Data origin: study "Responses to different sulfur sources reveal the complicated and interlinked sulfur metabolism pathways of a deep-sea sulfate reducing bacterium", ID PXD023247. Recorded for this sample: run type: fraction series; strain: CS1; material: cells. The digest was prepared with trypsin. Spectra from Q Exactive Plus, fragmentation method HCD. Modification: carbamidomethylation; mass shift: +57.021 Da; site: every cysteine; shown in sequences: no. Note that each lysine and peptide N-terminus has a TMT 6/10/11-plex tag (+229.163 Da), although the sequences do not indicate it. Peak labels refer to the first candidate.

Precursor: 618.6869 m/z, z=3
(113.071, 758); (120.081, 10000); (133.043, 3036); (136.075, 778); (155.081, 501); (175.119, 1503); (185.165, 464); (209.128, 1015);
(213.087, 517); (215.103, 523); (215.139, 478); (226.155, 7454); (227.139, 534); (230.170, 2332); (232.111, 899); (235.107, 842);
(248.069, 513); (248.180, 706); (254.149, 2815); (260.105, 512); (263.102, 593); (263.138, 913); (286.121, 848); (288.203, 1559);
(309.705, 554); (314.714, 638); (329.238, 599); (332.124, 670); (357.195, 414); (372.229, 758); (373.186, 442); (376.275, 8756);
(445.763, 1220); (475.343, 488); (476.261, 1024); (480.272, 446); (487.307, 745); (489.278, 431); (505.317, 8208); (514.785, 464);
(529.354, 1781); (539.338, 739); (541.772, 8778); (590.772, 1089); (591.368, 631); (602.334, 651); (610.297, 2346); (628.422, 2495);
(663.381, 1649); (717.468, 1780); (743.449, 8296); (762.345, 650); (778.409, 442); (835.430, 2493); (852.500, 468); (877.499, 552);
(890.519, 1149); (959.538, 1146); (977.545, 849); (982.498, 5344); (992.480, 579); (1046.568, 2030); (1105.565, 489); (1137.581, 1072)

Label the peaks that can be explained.
- 376.275: y1+ +K
- 505.317: y2+ +E
- 309.705: y3++ +L
- 717.468: y4+ +V
- 877.499: y5+ +C
- 329.238: b1+ +V
- 529.354: b3+ +SI
- 628.422: b4+ +V
- 743.449: b5+ +D
- 890.519: b6+ +F
- 977.545: b7+ +S
- 1137.581: b8+ +C
- 487.307: y2-H2O+
- 959.538: b7-H2O+
- 215.103: int. VD
- 232.111: int. CV-CO
- 235.107: int. FS
- 248.069: int. SC
- 260.105: int. CV
- 263.102: int. DF
- 120.081: immonium F
- 133.043: immonium C(cam)
- 230.170: cleaved tag

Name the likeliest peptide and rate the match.
VSIVDFSCVLEK
Conf.: 99%

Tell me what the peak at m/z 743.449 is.
The ion observed at m/z 743.449 is b5+. It represents the first 5 residues (VSIVD), charge 1+.

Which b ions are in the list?
b1, b3, b4, b5, b6, b7 and b8.

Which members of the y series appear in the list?
y1, y2, y3, y4 and y5.

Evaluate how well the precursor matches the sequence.
Taking 618.6864 as the calculated m/z, the error equals +0.8 ppm.